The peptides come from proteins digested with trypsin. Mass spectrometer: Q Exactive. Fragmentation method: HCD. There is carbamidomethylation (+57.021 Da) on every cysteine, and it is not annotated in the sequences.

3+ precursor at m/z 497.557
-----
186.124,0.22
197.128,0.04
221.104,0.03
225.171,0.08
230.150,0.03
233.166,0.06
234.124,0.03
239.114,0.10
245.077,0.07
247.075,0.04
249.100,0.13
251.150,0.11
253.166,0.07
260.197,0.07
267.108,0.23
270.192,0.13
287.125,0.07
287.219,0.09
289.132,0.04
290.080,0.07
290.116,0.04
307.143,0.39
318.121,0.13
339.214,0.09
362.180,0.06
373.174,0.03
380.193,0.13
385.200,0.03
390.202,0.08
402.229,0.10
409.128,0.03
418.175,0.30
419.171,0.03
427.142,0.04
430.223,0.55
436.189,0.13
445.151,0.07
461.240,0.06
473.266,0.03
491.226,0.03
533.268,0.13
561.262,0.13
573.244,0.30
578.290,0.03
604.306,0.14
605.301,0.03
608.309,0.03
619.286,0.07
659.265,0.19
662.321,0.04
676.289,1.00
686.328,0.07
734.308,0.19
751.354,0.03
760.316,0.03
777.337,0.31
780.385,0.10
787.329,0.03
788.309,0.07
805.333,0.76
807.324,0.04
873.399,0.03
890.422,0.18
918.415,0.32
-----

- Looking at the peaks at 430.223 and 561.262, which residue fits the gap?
  Difference 131.039, in line with methionine (M) (residue mass 131.040).

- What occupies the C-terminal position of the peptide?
  Lysine, K.

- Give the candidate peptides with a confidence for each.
  RLCMDELHECK (firm)

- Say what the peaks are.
  - 307.143: y2
- 436.189: y3
- 573.244: y4
- 287.125: y4++
- 686.328: y5
- 270.192: b2
- 430.223: b3
- 561.262: b4
- 676.289: b5
- 805.333: b6
- 918.415: b7
- 289.132: y2-H2O
- 290.116: y2-NH3
- 418.175: y3-H2O
- 253.166: b2-NH3
- 659.265: b5-NH3
- 787.329: b6-H2O
- 788.309: b6-NH3
- 402.229: a3
- 533.268: a4
- 777.337: a6
- 890.422: a7
- 239.114: int HE-CO
- 245.077: int DE
- 247.075: int MD
- 249.100: int HE-H2O
- 251.150: int LH
- 267.108: int HE
- 290.080: int EC
- 362.180: int ELH-H2O
- 380.193: int ELH
- 409.128: int HEC-H2O
- 427.142: int HEC

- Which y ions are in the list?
  y2, y3, y4 and y5.

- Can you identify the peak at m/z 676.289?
  The annotation at m/z 676.289 is b5, which stands for the first 5 residues (RLCMD), charge 1+.

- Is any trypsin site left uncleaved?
  1 left uncut: after R1.